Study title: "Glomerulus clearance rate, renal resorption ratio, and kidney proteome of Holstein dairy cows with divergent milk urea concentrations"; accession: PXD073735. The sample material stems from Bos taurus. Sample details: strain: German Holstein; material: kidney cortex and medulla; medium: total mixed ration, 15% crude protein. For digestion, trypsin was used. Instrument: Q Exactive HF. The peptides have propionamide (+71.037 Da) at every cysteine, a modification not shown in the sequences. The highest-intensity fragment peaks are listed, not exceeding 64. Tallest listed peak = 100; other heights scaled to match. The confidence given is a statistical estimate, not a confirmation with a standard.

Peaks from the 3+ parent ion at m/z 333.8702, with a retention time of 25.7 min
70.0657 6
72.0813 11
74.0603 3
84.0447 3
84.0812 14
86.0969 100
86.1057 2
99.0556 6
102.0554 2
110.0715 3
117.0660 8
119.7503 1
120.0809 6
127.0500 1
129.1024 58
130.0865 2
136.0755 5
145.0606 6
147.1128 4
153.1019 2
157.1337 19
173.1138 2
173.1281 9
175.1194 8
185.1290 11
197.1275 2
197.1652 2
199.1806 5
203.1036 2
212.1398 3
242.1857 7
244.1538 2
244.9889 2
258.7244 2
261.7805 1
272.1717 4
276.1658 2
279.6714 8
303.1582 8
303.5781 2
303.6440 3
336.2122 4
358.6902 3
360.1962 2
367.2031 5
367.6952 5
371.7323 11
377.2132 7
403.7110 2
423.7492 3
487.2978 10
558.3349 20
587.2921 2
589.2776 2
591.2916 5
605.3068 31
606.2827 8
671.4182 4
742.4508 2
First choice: GSIAIASKPR
Confidence in the match: confident
Competing matches: none
PTMs: none
Molecular formula: C43H78N14O13
Precursor error: +1.5 ppm
Explained intensity: 50%
Bonds covered: 7 of 9
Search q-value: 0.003
Measured neutral mass: 998.589 Da
Order not fixed by the main ion series: G1-S2, S7-K8
Fragment matches:
| m/z | ion |
|---|---|
| 70.0657 | imm(P) |
| 84.0812 | imm(K-NH3) |
| 86.0969 | imm(L/I) |
| 117.0660 | a2 |
| 127.0500 | b2-H2O |
| 145.0606 | b2 |
| 157.1337 | int(IA-CO) |
| 175.1194 | y1 |
| 185.1290 | int(IA) |
| 244.1538 | y4++ |
| 272.1717 | y2 |
| 279.6714 | y5++ |
| 336.2122 | y6++ |
| 371.7323 | y7++ |
| 487.2978 | y4 |
| 558.3349 | y5 |
| 671.4182 | y6 |
| 742.4508 | y7 |